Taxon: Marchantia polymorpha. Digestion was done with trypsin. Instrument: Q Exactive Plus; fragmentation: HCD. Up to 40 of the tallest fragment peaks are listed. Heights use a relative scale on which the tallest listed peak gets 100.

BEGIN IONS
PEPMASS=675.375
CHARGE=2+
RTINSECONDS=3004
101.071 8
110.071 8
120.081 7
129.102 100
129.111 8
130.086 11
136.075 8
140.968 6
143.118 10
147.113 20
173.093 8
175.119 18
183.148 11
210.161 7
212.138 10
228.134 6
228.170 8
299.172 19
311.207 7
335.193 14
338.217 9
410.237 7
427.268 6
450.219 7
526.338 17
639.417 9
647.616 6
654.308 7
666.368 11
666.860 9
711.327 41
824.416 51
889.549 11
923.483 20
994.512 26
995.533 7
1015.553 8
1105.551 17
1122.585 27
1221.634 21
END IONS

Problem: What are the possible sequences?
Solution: KVQAVLGGFDSTK
Certainty: 0.99

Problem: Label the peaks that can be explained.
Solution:
- immonium Q, 101.071
- immonium F, 120.081
- y1-H2O, 129.102
- y1-NH3, 130.086
- y1, 147.113
- b2-H2O, 210.161
- internal VQ, 228.134
- b2, 228.170
- internal VQA, 299.172
- b6-H2O^2, 311.207
- y3, 335.193
- b3-H2O, 338.217
- b4-NH3, 410.237
- b4, 427.268
- y4, 450.219
- b5, 526.338
- b6, 639.417
- y6, 654.308
- precursor-H2O^2, 666.368
- precursor-NH3^2, 666.860
- y7, 711.327
- y8, 824.416
- y9, 923.483
- y10, 994.512
- b10, 1015.553
- y11-NH3, 1105.551
- y11, 1122.585
- y12, 1221.634

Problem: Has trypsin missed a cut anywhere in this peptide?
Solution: Count: 1. Location: after K1.

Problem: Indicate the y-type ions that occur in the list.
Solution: y1, y3, y4, y6, y7, y8, y9, y10, y11 and y12.

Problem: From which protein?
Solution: Prolyl endopeptidase (AXG93_1175s1110, A0A176VP96), residues 592 to 604; it is shared, with other genes numbering 1.